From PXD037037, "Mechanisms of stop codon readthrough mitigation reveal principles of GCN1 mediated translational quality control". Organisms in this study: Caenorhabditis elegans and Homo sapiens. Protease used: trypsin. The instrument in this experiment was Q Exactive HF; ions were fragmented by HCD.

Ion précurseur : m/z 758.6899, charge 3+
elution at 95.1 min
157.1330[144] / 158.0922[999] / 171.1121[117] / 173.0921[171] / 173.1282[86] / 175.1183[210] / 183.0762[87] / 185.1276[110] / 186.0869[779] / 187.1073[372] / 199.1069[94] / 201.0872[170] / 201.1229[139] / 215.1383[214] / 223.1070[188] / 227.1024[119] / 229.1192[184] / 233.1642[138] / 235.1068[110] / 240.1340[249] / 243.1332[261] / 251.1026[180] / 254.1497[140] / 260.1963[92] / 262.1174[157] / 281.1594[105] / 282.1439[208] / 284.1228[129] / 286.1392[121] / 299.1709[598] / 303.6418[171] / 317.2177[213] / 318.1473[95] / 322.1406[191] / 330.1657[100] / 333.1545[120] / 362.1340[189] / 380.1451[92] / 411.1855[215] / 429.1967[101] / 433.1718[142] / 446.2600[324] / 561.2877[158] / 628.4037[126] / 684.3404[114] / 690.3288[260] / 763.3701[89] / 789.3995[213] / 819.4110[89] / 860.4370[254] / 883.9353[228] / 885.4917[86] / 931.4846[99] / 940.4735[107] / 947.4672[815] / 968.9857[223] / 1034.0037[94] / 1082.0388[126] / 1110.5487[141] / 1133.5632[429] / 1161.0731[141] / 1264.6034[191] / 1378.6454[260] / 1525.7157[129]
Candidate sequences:
1. NALESYAFNMK[+58.0055]SAVEDEGLK [0.75]
2. another sequence or form [0.25]
Measured neutral mass: 2273.048 Da
Peaks accounted for:
157.1330	internal-AL-CO
158.0922	a2
171.1121	internal-AV
185.1276	internal-AL
186.0869	b2
201.1229	internal-VE-CO
215.1383	internal-LE-CO
223.1070	internal-SY-CO
229.1192	internal-VE
235.1068	internal-YA
243.1332	internal-LE
251.1026	internal-SY
260.1963	y2
262.1174	internal-FN
281.1594	b3-H2O
282.1439	b3-NH3
299.1709	b3
317.2177	y3
318.1473	internal-MK[+58.0055]
322.1406	internal-SYA
330.1657	internal-LES
333.1545	internal-AFN
362.1340	internal-ESY-H2O
380.1451	internal-ESY
411.1855	b4-NH3
446.2600	y4
561.2877	y5
690.3288	y6
789.3995	y7
860.4370	y8
947.4672	y9
1133.5632	y10
1264.6034	y11
1378.6454	y12
1525.7157	y13